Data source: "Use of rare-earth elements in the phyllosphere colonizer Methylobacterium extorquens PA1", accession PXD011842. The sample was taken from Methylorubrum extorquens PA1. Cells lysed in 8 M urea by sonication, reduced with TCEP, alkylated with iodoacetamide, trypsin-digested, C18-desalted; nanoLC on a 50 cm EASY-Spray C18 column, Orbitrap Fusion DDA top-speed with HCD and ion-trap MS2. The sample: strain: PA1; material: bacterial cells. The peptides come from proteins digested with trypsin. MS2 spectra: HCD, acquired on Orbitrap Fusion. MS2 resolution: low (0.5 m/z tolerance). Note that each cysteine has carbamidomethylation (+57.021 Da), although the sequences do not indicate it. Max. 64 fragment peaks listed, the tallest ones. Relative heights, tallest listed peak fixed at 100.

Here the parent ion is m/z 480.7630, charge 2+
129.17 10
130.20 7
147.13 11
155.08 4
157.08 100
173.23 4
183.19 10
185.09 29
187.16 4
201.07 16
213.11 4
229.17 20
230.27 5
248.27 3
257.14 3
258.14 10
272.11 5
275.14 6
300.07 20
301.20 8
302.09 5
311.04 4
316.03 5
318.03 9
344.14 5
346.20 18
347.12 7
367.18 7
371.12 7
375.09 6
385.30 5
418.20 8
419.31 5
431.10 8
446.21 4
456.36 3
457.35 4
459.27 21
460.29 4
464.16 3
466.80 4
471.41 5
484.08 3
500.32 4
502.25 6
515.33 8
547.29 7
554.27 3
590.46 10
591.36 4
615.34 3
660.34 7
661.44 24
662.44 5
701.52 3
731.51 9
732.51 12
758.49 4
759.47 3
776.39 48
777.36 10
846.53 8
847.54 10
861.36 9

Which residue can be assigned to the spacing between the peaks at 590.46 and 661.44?
Here the gap is 70.98, a match for alanine (A) with its residue mass of 71.04.

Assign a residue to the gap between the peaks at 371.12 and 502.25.
Delta = 131.13; match: methionine (M) (residue mass 131.04).

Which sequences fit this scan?
ALDAMLAQK
Posterior probability: 99%

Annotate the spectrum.
147.13 y1, 275.14 y2, 346.20 y3, 459.27 y4, 590.46 y5, 661.44 y6, 776.39 y7, 185.09 b2, 300.07 b3, 371.12 b4, 502.25 b5, 615.34 b6, 129.17 y1-18, 257.14 y2-18, 258.14 y2-17, 157.08 a2, 272.11 a3, 460.29 y4 13C, 591.36 y5 13C, 662.44 y6 13C, 777.36 y7 13C